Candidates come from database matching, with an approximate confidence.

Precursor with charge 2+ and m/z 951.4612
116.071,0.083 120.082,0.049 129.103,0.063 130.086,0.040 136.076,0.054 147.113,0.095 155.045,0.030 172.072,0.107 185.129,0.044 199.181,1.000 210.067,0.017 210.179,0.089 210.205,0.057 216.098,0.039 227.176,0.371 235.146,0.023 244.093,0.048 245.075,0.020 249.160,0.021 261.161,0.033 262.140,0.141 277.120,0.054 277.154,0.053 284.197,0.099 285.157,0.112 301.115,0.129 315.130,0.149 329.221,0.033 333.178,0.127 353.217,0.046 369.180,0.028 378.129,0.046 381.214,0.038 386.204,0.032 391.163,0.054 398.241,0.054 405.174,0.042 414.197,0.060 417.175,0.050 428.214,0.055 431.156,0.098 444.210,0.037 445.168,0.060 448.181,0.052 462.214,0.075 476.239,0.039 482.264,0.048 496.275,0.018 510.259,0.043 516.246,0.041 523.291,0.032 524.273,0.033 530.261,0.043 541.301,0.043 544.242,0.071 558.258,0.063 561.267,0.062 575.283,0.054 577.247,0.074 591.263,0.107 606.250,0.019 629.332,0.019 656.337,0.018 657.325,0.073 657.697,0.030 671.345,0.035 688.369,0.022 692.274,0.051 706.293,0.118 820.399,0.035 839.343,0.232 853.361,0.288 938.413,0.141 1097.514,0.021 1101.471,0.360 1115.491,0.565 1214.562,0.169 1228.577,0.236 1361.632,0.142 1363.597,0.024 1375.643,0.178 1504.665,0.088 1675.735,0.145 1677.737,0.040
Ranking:
* IIGNE[+14.0157]FIYVFDDEADK (very likely)
Modifications: methylation on E5
Chemical formula: C88H128N18O29
Precursor mass error: -0.8 ppm
Matched intensity: 56%
Bonds covered: 14 of 15
Taxon: Bacillus subtilis
Precursor neutral mass: 1900.908 Da
Order not shown by the fragments: none
Ion assignments:
ion	m/z
imm(F)	120.082
y1-H2O	129.103
y1-NH3	130.086
imm(Y)	136.076
y1	147.113
int(GN)	172.072
a2	199.181
b2	227.176
int(DE)	245.075
int(IY-CO)	249.160
int(FI)	261.161
y2	262.140
int(IY)	277.154
b3	284.197
int(IGN)	285.157
int(GNE[+14.0157])	315.130
y3	333.178
int(FDD)	378.129
b4-NH3	381.214
b4	398.241
int(NE[+14.0157]F)	405.174
int(IGNE[+14.0157])	428.214
y4-H2O	444.210
y4	462.214
b5-H2O	523.291
b5-NH3	524.273
b5	541.301
y5	577.247
b6-NH3	671.345
b6	688.369
y6	692.274
y7	839.343
y8	938.413
y9	1101.471
y10	1214.562
y11	1361.632
y14	1675.735

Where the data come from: The sample is from Bacillus subtilis subsp. subtilis str. 168. The sample: strain: 168. Proteins were subjected to digestion with trypsin. Instrument = Q Exactive.